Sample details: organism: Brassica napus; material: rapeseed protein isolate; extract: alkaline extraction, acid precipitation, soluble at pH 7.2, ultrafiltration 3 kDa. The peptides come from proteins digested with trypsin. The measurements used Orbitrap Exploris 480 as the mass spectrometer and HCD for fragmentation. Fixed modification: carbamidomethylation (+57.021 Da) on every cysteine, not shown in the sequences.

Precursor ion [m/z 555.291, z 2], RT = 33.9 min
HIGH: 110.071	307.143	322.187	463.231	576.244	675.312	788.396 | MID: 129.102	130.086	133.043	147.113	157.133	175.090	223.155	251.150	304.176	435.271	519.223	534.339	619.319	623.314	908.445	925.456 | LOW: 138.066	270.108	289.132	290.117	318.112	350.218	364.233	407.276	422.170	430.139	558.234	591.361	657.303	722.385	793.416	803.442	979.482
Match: ALHIVGPDCK - 99%
Mods: only the fixed ones
Elemental formula: C48H80N14O14S
Bond coverage: 8 of 9
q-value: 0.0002
Order not shown by the fragments: A1-L2
Matched peaks: y1 at 147.113, y2 at 307.143, y3 at 422.170, y4 at 519.223, y5 at 576.244, y6 at 675.312, y7 at 788.396, y8 at 925.456, y8^2+ at 463.231, b3 at 322.187, b4 at 435.271, b5 at 534.339, b6 at 591.361, b8 at 803.442, y1-H2O at 129.102, y1-NH3 at 130.086, y2-H2O at 289.132, y2-NH3 at 290.117, y5-H2O at 558.234, y6-H2O at 657.303, b3-H2O at 304.176, a2 at 157.133, a4 at 407.276, int(LH-CO) at 223.155, int(LH) at 251.150, int(GPD) at 270.108, int(HIV) at 350.218, int(LHI) at 364.233, int(GPDC) at 430.139, imm H at 110.071, imm C(cam) at 133.043
Further peaks fit a co-eluting peptide: MADAVGYAGQK, 2+, precursor 555.77. Ions: b3 at 318.112, y6 at 623.314, y7 at 722.385, y8 at 793.416, y9 at 908.445, y10 at 979.482